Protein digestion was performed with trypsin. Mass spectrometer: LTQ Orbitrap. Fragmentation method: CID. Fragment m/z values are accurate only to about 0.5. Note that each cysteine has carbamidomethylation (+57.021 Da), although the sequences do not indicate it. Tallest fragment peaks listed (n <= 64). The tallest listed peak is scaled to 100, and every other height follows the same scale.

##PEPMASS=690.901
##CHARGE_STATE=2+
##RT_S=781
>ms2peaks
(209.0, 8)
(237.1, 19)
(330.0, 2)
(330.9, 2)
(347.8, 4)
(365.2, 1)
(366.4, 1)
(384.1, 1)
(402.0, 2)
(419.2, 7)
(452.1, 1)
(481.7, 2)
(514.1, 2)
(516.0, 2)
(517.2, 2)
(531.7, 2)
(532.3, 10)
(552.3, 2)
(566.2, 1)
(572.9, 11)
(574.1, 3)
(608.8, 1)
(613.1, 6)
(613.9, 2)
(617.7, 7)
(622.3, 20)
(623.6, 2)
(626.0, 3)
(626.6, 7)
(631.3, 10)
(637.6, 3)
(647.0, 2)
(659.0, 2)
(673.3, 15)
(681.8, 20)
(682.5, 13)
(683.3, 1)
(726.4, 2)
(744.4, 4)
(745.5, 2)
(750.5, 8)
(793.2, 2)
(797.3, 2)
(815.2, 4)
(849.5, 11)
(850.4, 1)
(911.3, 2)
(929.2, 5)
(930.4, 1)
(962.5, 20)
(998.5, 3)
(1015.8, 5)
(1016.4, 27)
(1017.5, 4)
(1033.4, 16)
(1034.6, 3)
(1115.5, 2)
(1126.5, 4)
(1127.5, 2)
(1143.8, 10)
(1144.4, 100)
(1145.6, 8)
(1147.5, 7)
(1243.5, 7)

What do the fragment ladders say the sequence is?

Since the precursor at m/z 690.901 has charge 2+, its neutral mass is 1379.787 Da.

y ions, from the C-terminus, starting at water plus a proton (19.018):
y(n) 419.2: +400.2 = an unresolved gap
y(n) 532.3: +113.1 = L/I
y(n) 631.3: +99.0 = V
y(n) 744.4: +113.1 = L/I
y(n) 815.2: +70.8 = A
y(n) 1016.4: +201.2 = possibly N + S (order not shown)
y(n) 1144.4: +128.0 = K/Q
y(n) 1243.5: +99.1 = V
Remaining mass between the last y ion and MH+: 137.3 = H

b series, N-terminal residue first, counted from a proton (1.007):
b2 237.1: +236.1 = possibly H + V (order not shown)
b(n) 750.5: +513.4 = an unresolved gap
b(n) 849.5: +99.0 = V
b(n) 962.5: +113.0 = L/I
b(n) 1033.4: +70.9 = A
b(n) 1147.5: +114.1 = N
How far from the last b ion to MH+ minus water? 215.3 = possibly K/Q + S, or N + T (order not shown)

Together the steps give HV(K/Q)[201.2]ALVLAN[215.3], with each open stretch written as its mass. Each L may be isoleucine.

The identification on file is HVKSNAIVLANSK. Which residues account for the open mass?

201.2 Da is SN, whose residues add up to 201.075.
215.3 Da is SK, whose residues add up to 215.127.
Total: 1379.788 Da calculated, 1379.787 Da from the precursor.

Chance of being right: 99%
Fragment matches: 209.0 -> a2 | 237.1 -> b2 | 330.0 -> y3-H2O | 419.2 -> y4 | 514.1 -> y5-H2O | 532.3 -> y5 | 572.9 -> y11²⁺ | 622.3 -> y12²⁺ | 631.3 -> y6 | 681.8 -> prec-H2O²⁺ | 744.4 -> y7 | 745.5 -> y7 13C | 750.5 -> b7 | 797.3 -> y8-H2O | 815.2 -> y8 | 849.5 -> b8 | 850.4 -> b8 13C | 962.5 -> b9 | 998.5 -> y10-H2O | 1016.4 -> y10 | 1017.5 -> y10 13C | 1033.4 -> b10 | 1126.5 -> y11-H2O | 1144.4 -> y11 | 1145.6 -> y11 13C | 1147.5 -> b11 | 1243.5 -> y12